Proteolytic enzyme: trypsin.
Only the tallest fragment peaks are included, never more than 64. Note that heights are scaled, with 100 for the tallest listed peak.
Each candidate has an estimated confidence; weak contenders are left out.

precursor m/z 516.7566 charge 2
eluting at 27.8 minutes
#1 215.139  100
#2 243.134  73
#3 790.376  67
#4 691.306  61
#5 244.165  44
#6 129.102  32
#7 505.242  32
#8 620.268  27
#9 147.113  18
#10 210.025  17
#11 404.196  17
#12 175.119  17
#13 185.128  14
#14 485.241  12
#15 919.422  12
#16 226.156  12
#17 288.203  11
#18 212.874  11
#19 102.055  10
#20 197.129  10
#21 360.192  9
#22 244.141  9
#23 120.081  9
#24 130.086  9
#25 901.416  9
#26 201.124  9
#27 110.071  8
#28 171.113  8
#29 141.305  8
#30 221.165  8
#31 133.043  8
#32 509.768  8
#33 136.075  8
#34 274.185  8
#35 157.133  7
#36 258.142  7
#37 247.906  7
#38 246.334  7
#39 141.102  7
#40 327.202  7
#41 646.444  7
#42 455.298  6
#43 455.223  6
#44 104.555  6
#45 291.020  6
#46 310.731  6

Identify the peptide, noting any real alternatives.
LEVADTC[+57.0215]PK
How sure: near certain, 99%
Alternative assignments: nothing close

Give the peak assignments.
147.11 [y1 +K]; 244.17 [y2 +P]; 404.20 [y3 +C[+57.0215]]; 505.24 [y4 +T]; 620.27 [y5 +D]; 691.31 [y6 +A]; 790.38 [y7 +V]; 919.42 [y8 +E]; 243.13 [b2 +LE]; 129.10 [y1-H2O]; 130.09 [y1-NH3]; 226.16 [y2-H2O]; 901.42 [y8-H2O]; 215.14 [a2]; 171.11 [int. VA]; 102.06 [imm E]; 133.04 [imm C(cam)]

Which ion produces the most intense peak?
At m/z 215.139 the ion is a2, which denotes the first 2 residues (LE), charge 1+, minus CO.

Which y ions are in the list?
y1, y2, y3, y4, y5, y6, y7 and y8.